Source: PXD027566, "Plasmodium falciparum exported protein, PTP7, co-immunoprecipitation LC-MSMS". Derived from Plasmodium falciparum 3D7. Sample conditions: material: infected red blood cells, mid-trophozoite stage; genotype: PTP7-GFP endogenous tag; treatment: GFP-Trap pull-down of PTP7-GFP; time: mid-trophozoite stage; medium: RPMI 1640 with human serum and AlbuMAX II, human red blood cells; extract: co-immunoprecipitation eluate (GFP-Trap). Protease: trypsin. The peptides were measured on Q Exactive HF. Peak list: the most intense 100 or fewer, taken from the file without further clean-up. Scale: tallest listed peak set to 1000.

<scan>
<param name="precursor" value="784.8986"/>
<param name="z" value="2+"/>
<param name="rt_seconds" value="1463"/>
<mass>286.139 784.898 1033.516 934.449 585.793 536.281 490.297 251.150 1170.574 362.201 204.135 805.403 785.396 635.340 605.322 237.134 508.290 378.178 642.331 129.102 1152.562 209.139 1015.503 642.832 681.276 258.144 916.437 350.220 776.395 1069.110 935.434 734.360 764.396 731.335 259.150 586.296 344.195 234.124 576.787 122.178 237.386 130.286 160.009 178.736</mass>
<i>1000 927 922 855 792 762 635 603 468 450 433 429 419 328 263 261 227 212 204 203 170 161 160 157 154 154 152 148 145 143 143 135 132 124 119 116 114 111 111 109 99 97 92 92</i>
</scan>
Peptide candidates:
- N(+0.98)GILHVEAEDKGTGK (confidence 0.98)
Modifications: deamidation on N1
Elemental formula: C66H109N19O25
Calculated monoisotopic mass: 1567.7842 Da
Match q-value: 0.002
Annotated peaks: b3 (286.139) | prec^2 (784.898) | y10 (1033.516) | y9 (934.449) | y11^2 (585.793) | b5 (536.281) | y5 (490.297) | LH internal (251.150) | y11 (1170.574) | y4 (362.201) | y2 (204.135) | y8 (805.403) | prec^2 M+1 (785.396) | b6 (635.340) | y6 (605.322) | HV internal (237.134) | a5 (508.290) | y12^2 (642.331) | y1-H2O (129.102) | y11-H2O (1152.562) | HV-CO internal (209.139) | y10-H2O (1015.503) | y12^2 M+1 (642.832) | a3 (258.144) | y9-H2O (916.437) | LHV internal (350.220) | prec-NH3^2 (776.395) | y7 (734.360) | b7 (764.396) | y11^2 M+1 (586.296) | y4-H2O (344.195) | y11-H2O^2 (576.787)